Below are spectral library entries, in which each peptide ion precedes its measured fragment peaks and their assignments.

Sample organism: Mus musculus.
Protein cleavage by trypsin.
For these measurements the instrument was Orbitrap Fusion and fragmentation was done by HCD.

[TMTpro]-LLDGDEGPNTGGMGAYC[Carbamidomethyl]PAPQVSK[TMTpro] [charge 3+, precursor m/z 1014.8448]
136.08 ... 8 [immonium Y]
173.49 ... 11
173.50 ... 99
226.12 ... 31 [PQ internal]
230.17 ... 12
305.22 ... 11 [intact tag]
325.19 ... 18 [PQV internal]
329.13 ... 23 [C[Carbamidomethyl]PA internal]
418.30 ... 16 [b1]
431.77 ... 39 [y5++]
451.32 ... 29 [y1]
515.82 ... 13 [y7++]
531.39 ... 12 [b2]
537.35 ... 8
538.35 ... 67 [y2]
637.42 ... 32 [y3]
640.83 ... 10
646.41 ... 23 [b3]
649.83 ... 26
658.84 ... 22
678.34 ... 14
706.85 ... 16
707.35 ... 12
715.86 ... 7
800.89 ... 9
809.89 ... 8
817.46 ... 8
818.46 ... 36 [b5]
861.54 ... 9
862.53 ... 100 [y5]
933.57 ... 15 [y6]
947.50 ... 44 [b6]
986.52 ... 11 [b7-H2O]
1004.52 ... 49 [b7]
1005.55 ... 7
1029.63 ... 8
1030.62 ... 69 [y7]
1190.66 ... 16 [y8]
1215.62 ... 23 [b9]
1316.66 ... 8
Match probability: 0.99

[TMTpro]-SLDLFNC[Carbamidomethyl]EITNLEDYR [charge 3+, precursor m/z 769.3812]
120.08 ... 67 [immonium F]
136.08 ... 12 [immonium Y]
159.09 ... 7
173.50 ... 52
173.51 ... 7
175.12 ... 19 [y1]
179.05 ... 8
250.09 ... 9
262.12 ... 9 [FN internal]
275.08 ... 10 [NC[Carbamidomethyl] internal]
338.18 ... 82 [y2]
418.30 ... 8
437.29 ... 7
449.26 ... 8
451.32 ... 30
453.21 ... 9 [y3]
465.80 ... 14
501.32 ... 9
505.33 ... 9 [b2]
532.29 ... 7
532.34 ... 14
577.80 ... 10
582.25 ... 10 [y4]
620.36 ... 92 [b3]
695.34 ... 11 [y5]
705.45 ... 8 [a4]
717.49 ... 9
733.44 ... 100 [b4]
774.51 ... 10
809.38 ... 23 [y6]
852.52 ... 9 [a5]
880.51 ... 31 [b5]
907.45 ... 8
910.43 ... 57 [y7]
994.56 ... 19 [b6]
1001.63 ... 8
1023.51 ... 35 [y8]
1152.56 ... 17 [y9]
1283.63 ... 7 [b8]
1312.58 ... 13 [y10]
Match probability: 0.99

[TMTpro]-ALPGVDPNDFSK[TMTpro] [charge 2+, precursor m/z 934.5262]
110.07 ... 18
173.49 ... 54
173.50 ... 57
230.17 ... 29
233.18 ... 10
305.22 ... 22 [intact tag]
323.23 ... 9
348.26 ... 12 [a1]
366.29 ... 10
369.18 ... 24 [PGVD internal]
376.25 ... 60 [b1]
388.29 ... 15
409.14 ... 9
451.32 ... 73 [y1]
461.30 ... 12
461.34 ... 14 [a2]
476.66 ... 9
476.71 ... 9
476.76 ... 12
476.83 ... 11
489.34 ... 68 [b2]
538.35 ... 26 [y2]
550.39 ... 14
584.31 ... 11
586.77 ... 11
600.77 ... 19
625.39 ... 22
657.31 ... 15
678.27 ... 12
685.42 ... 24 [y3]
690.36 ... 12 [y10++]
706.84 ... 11
742.36 ... 11
857.51 ... 34 [b6]
1011.55 ... 100 [y6]
1019.56 ... 17
1063.46 ... 15
1117.94 ... 11
1149.43 ... 9
1379.72 ... 38 [y10]
Match probability: 0.99

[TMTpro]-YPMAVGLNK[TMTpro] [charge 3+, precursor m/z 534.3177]
120.08 ... 2
143.12 ... 19 [AV-CO internal]
171.11 ... 9 [AV internal]
173.50 ... 14
194.65 ... 4
228.13 ... 4 [LN internal]
230.17 ... 6
230.66 ... 3
233.18 ... 3
253.67 ... 3
282.67 ... 3
283.17 ... 26
300.14 ... 2 [PMA internal]
305.22 ... 20 [intact tag]
348.69 ... 5
384.21 ... 9
388.29 ... 16
418.30 ... 4
440.28 ... 12 [a1]
451.32 ... 38 [y1]
461.31 ... 4
467.28 ... 9
468.28 ... 100 [b1]
538.36 ... 3
548.34 ... 10 [y2-NH3]
564.36 ... 5
565.36 ... 63 [y2]
576.33 ... 4
668.38 ... 10 [a3]
678.45 ... 8 [y3]
695.37 ... 5
696.37 ... 67 [b3]
718.44 ... 4 [y4-NH3]
735.47 ... 22 [y4]
739.42 ... 10 [a4]
766.41 ... 6
767.41 ... 88 [b4]
834.54 ... 3 [y5]
866.48 ... 9 [b5]
923.50 ... 26 [b6]
Match probability: 0.99

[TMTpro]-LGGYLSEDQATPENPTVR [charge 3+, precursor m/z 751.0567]
101.07 ... 13 [immonium Q]
110.07 ... 27
120.08 ... 21
136.08 ... 22 [immonium Y]
173.50 ... 57
173.50 ... 40
230.17 ... 19
305.22 ... 25 [intact tag]
321.19 ... 36
321.69 ... 37
332.11 ... 12 [SED internal]
371.22 ... 13
388.29 ... 12
406.26 ... 11
418.30 ... 13 [b1]
451.32 ... 75
467.26 ... 34
472.29 ... 15 [y4]
476.76 ... 14
481.26 ... 25
513.31 ... 20
532.34 ... 34 [b3]
572.31 ... 49
580.36 ... 34
586.33 ... 16 [y5]
667.41 ... 21 [a4]
693.45 ... 19
695.41 ... 58 [b4]
728.68 ... 11
764.49 ... 14
808.49 ... 35 [b5]
812.43 ... 100 [y7]
824.45 ... 25
851.52 ... 21
869.45 ... 14
895.52 ... 14 [b6]
913.48 ... 31 [y8]
976.54 ... 22
984.51 ... 34 [y9]
1139.60 ... 19 [b8]
Match probability: 0.99